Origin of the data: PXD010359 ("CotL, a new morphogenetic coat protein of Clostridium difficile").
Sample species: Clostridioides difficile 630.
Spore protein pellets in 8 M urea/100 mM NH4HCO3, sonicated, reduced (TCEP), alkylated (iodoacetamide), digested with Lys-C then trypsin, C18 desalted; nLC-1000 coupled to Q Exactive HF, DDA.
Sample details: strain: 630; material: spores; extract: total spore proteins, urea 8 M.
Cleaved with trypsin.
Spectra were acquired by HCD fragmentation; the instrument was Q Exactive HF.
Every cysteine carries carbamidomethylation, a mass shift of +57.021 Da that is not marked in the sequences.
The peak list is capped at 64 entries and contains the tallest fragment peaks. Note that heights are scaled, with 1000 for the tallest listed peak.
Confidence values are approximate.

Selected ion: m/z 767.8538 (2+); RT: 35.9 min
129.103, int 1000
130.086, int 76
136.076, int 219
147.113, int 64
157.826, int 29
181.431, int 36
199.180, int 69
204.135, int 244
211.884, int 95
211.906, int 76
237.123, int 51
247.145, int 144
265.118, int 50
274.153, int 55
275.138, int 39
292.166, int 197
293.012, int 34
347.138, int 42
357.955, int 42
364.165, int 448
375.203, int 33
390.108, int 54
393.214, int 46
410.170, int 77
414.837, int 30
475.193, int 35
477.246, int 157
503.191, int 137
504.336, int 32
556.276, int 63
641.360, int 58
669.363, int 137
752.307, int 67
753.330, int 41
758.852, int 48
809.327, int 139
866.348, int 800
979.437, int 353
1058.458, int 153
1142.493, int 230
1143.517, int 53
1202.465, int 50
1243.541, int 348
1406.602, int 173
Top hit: KYTYIGGCDICGK
Assignment confidence: 99%
PTMs: only the fixed ones
Formula: C66H103N17O21S2
Mass error: -1.7 ppm
Matched intensity: 84%
Cleavages seen: 11 of 12
Source protein: Iron-sulfur cluster-binding protein (CD630_33250, Q180H0)
Residues: 227-239
Protein's organism: Clostridioides difficile
Order taken from the database: C8-D9
Fragment assignments: 147.113 (y1 +K), 204.135 (y2 +G), 364.165 (y3 +C), 477.246 (y4 +I), 752.307 (y6 +CD), 809.327 (y7 +G), 866.348 (y8 +G), 979.437 (y9 +I), 1142.493 (y10 +Y), 1243.541 (y11 +T), 1406.602 (y12 +Y), 292.166 (b2 +KY), 393.214 (b3 +T), 556.276 (b4 +Y), 669.363 (b5 +I), 1058.458 (b9), 129.103 (y1-18), 130.086 (y1-17), 347.138 (y3-17), 274.153 (b2-18), 275.138 (b2-17), 375.203 (b3-18), 758.852 (prec-18^2), 237.123 (internal YT-28), 265.118 (internal YT), 390.108 (internal GGCD), 136.076 (imm(Y))